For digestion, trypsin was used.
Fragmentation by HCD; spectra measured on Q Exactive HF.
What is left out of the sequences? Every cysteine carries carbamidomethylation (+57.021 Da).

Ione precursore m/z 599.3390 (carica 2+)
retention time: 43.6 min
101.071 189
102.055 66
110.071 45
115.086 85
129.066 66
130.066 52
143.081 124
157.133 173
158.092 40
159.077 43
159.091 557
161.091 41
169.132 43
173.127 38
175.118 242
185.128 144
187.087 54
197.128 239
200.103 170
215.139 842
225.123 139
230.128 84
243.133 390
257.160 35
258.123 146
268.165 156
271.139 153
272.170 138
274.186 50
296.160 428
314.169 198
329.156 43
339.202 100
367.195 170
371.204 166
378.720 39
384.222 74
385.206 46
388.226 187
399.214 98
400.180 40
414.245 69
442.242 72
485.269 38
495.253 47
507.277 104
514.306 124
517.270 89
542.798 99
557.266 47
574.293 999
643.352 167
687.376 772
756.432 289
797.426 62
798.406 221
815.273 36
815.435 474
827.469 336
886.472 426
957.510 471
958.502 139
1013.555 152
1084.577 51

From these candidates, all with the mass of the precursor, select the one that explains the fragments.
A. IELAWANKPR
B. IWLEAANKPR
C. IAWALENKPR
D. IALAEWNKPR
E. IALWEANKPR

Answer: C, IAWALENKPR. Matched b and y ions per candidate: 7 for A, 6 for B, 16 for C, 9 for D and 9 for E.

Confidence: 99%
Annotated peaks: [(175.118, "y1 +R"), (272.170, "y2 +P"), (514.306, "y4 +NK"), (643.352, "y5 +E"), (756.432, "y6 +L"), (378.720, "y6++"), (827.469, "y7 +A"), (414.245, "y7++"), (1013.555, "y8 +W"), (507.277, "y8++"), (1084.577, "y9 +A"), (542.798, "y9++"), (185.128, "b2 +IA"), (371.204, "b3 +W"), (442.242, "b4 +A"), (798.406, "b7 +LEN"), (158.092, "y1-NH3"), (157.133, "a2"), (296.160, "ALE-H2O internal"), (314.169, "ALE internal"), (485.269, "LENK internal"), (102.055, "Imm-E"), (159.091, "Imm-W")]